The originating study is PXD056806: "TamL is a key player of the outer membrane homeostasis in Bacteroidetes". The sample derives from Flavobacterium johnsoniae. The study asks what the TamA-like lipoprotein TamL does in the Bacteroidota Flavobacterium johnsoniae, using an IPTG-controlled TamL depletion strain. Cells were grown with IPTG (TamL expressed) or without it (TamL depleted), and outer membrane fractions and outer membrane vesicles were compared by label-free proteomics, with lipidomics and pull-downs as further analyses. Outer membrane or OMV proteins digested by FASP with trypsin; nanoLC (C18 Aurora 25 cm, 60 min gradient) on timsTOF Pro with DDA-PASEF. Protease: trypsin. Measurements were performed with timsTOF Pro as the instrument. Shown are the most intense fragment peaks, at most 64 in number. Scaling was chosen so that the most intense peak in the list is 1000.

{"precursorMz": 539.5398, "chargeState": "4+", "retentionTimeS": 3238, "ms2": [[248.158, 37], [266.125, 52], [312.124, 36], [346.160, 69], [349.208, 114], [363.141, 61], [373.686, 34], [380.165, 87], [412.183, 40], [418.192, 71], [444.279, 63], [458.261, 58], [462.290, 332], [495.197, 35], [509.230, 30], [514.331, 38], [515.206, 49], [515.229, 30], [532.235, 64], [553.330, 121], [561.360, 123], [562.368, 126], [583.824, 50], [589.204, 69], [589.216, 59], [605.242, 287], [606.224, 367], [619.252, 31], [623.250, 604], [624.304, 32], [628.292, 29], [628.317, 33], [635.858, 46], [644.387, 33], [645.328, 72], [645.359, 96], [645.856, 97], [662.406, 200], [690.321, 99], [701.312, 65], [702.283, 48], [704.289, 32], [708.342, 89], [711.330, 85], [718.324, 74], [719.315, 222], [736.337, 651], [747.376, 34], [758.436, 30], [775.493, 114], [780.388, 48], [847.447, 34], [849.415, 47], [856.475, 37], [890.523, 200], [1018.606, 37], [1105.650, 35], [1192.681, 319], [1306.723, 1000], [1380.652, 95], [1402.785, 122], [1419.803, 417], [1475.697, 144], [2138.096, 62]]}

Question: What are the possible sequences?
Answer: QHNQDLINSSKDLTVLTTK (high)

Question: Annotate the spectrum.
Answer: 248.158 = y2+; 349.208 = y3+; 462.290 = y4+; 561.360 = y5+; 662.406 = y6+; 775.493 = y7+; 890.523 = y8+; 1018.606 = y9+; 1105.650 = y10+; 553.330 = y10++; 1192.681 = y11+; 1306.723 = y12+; 1419.803 = y13+; 266.125 = b2+; 380.165 = b3+; 623.250 = b5+; 736.337 = b6+; 849.415 = b7+; 1380.652 = b12+; 747.376 = b13++; 444.279 = y4-H2O+; 644.387 = y6-H2O+; 645.359 = y12-NH3++; 1402.785 = y13-NH3+; 758.436 = y14-NH3++; 363.141 = b3-NH3+; 605.242 = b5-H2O+; 606.224 = b5-NH3+; 718.324 = b6-H2O+; 719.315 = b6-NH3+; 624.304 = b11-H2O++; 1475.697 = b13-H2O+; 708.342 = a6+; 418.192 = internal SSKD; 458.261 = internal KDLT; 495.197 = internal HNQD; 645.856 = y12-NH3++ isotope

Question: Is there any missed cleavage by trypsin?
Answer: 1 missed: after K11.

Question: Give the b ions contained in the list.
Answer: b2, b3, b5, b6, b7, b12 and b13.

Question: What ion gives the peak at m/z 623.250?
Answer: m/z 623.250 represents b5+, namely the first 5 residues (QHNQD), charge 1+.

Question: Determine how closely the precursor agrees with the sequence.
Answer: The theoretical m/z is 539.5393, which gives an error of +0.9 ppm.